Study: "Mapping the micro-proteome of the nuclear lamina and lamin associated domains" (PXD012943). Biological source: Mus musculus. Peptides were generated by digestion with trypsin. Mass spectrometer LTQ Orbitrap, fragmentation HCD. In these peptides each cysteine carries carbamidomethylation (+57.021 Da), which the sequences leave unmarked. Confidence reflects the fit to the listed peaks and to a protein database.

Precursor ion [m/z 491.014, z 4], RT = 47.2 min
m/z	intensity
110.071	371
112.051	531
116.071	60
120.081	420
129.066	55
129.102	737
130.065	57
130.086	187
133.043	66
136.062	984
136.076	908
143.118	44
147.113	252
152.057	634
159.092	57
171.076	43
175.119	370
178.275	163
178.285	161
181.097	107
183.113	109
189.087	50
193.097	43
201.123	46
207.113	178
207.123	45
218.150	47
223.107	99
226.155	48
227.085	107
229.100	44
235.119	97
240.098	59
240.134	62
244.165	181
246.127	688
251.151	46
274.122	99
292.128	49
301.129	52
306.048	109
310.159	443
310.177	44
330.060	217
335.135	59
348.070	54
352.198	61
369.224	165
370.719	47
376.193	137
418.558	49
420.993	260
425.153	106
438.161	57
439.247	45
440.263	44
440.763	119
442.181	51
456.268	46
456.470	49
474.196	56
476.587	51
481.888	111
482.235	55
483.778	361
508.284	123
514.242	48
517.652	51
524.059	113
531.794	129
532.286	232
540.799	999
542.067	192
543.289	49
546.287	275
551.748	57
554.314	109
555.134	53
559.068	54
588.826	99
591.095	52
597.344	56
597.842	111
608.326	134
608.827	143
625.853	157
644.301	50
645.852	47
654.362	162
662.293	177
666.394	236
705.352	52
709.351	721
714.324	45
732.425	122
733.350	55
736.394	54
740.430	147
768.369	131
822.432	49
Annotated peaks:
| m/z | ion |
|---|---|
| 175.119 | y1 |
| 369.224 | y3 |
| 666.394 | y6 |
| 440.263 | y8++ |
| 483.778 | y9++ |
| 540.799 | y10++ |
| 597.344 | y11++ |
| 625.853 | y12++ |
| 654.362 | y13++ |
| 768.369 | b7 |
| 352.198 | y3-NH3 |
| 531.794 | y10-H2O++ |
| 532.286 | y10-NH3++ |
| 588.826 | y11-NH3++ |
| 645.852 | y13-NH3++ |
| 183.113 | b2-NH3 |
| 136.076 | Y immonium |
Possible sequences:
1) AKYQYGGLNSGRPVTPPR (99%)
Modified residues: none | Chemical formula: C87H137N27O25 | Share of listed intensity explained: 26% | Backbone bonds with an ion: 9 of 17 | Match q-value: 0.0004 | Protein match: Serine/threonine-protein phosphatase PP1-beta catalytic subunit (Ppp1cb, P62141) | Position in protein: 302-319 | Precursor neutral mass: 1960.027 Da | Stretches of unproven order: A1-Y5, G11-R12, P13-T15